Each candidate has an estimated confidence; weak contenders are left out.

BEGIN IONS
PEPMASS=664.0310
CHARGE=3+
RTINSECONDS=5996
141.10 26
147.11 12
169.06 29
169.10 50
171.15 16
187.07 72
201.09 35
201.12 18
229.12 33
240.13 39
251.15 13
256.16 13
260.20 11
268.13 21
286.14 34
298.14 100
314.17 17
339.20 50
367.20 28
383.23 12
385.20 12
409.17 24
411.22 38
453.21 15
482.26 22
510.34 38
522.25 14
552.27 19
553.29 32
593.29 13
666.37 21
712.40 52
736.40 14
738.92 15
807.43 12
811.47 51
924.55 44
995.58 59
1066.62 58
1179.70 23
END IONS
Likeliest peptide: EGVVEPAELAALVSDHLLK, 99%
Monoisotopic mass: 1989.0783 Da | Precursor mass error: -3.6 ppm | Intensity explained: 82% | Cleavages seen: 13 of 18 | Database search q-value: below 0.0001 | Species: Nitrospira moscoviensis | Order not shown by the fragments: E1-G2, P6-E8, S14-D15, H16-L17
Matched peaks:
- internal PA-28, 141.10
- y1, 147.11
- b2-18, 169.06
- internal PA, 169.10
- b2, 187.07
- internal AE, 201.09
- internal VE-28, 201.12
- internal VE, 229.12
- internal HL, 251.15
- internal GVV, 256.16
- y2, 260.20
- b3-18, 268.13
- b3, 286.14
- internal EPA, 298.14
- internal AEL, 314.17
- b4-18, 367.20
- b4, 385.20
- internal PAEL, 411.22
- internal SDHL, 453.21
- internal PAELA, 482.26
- y4, 510.34
- internal PAELAA, 553.29
- b6-18, 593.29
- y6, 712.40
- y14^2, 738.92
- y7, 811.47
- y8, 924.55
- y9, 995.58
- y10, 1066.62
- y11, 1179.70

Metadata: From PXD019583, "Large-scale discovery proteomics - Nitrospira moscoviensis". The material is from Nitrospira moscoviensis. Experimental condition: run type: fraction series; strain: M-1; genome: NZ_CP011801.1; material: cells; medium: NOB mineral salts medium with nitrite; setting: membrane bioreactor, steady state; extract: soluble protein fraction, high pH reversed-phase fractionated; fraction: high pH fraction 6. Digestion enzyme: trypsin. Instrument for these spectra: Q Exactive.